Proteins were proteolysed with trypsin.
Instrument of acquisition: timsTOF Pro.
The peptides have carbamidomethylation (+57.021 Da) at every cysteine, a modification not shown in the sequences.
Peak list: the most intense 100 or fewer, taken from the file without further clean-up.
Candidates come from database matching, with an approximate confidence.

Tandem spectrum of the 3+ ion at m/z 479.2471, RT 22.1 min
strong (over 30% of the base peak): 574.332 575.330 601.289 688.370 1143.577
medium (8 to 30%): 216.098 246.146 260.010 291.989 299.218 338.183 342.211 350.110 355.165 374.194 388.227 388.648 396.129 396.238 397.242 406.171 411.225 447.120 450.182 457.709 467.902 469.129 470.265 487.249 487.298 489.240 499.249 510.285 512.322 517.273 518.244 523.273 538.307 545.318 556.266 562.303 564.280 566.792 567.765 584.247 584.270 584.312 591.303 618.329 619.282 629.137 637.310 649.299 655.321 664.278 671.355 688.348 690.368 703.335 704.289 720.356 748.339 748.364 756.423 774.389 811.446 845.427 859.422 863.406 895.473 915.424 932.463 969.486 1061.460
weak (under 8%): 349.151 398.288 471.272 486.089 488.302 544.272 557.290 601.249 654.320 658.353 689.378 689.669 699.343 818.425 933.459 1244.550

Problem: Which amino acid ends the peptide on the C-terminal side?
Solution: R (arginine).

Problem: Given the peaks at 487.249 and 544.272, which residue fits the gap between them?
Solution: Observed difference: 57.023. Matching residue: glycine (G). Residue mass: 57.021.

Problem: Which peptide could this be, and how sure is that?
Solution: RGLCGGFNSQIAR
P(correct): 0.99
Other contenders: n/a

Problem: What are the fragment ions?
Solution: 688.370 y6, 601.289 b6, 574.332 y5, 575.330 y5 M+1, 299.218 a3, 748.364 b7, 671.355 y6-NH3, 406.171 internal GFNS, 487.249 b4, 584.270 b6-NH3, 470.265 y4-NH3, 342.211 y3-NH3, 487.298 y4, 932.463 y9-NH3, 933.459 y9-NH3 M+1, 349.151 internal FNS, 818.425 y7-NH3, 544.272 b5, 689.378 y6 M+1, 471.272 y4-NH3 M+1

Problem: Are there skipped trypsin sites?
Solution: The peptide has 1, after R1.

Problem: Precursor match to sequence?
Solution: Calculation gives m/z 479.2456, hence an error of +3.1 ppm.

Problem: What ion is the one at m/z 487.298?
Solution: Peak at m/z 487.298, assigned y4: the last 4 residues (QIAR), charge 1+.

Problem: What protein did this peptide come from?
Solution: ATP synthase gamma chain (atpG, Q57B87), residues 87 to 99.